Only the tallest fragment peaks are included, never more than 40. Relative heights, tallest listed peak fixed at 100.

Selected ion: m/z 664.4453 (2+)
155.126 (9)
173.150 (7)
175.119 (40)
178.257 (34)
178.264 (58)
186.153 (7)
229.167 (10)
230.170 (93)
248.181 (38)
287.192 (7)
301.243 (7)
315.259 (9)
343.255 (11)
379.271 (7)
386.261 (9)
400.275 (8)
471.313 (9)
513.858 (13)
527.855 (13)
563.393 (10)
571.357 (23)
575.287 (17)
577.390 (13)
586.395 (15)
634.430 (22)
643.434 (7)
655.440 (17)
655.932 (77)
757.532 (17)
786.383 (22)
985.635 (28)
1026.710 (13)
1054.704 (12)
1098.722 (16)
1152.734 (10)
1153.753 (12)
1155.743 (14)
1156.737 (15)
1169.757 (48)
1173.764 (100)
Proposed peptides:
#1 (+229.16)-LGK(+229.16)PSLVR (near certain, 98%)
Elemental formula: C55[13C]8H112N14[15N]2O14
Monoisotopic mass: 1326.8753 Da
Cleavages seen: 6 of 7
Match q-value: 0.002
Observed mass: 1326.876 Da
Order not fixed by the main ion series: P4-S5
Marked peaks:
175.119	y1+
230.170	whole tag
315.259	a1+
343.255	b1+
400.275	b2+
471.313	b5++
527.855	b6++
571.357	y5+
577.390	b7++
655.440	precursor-H2O++
655.932	precursor-NH3++
757.532	b3+
985.635	y7+
1026.710	a6+
1054.704	b6+

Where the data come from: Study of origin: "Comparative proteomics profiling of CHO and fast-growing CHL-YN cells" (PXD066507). The biological material was derived from Cricetulus griseus. Protein digestion was performed with trypsin. Data were collected with HCD fragmentation on Orbitrap Fusion Lumos.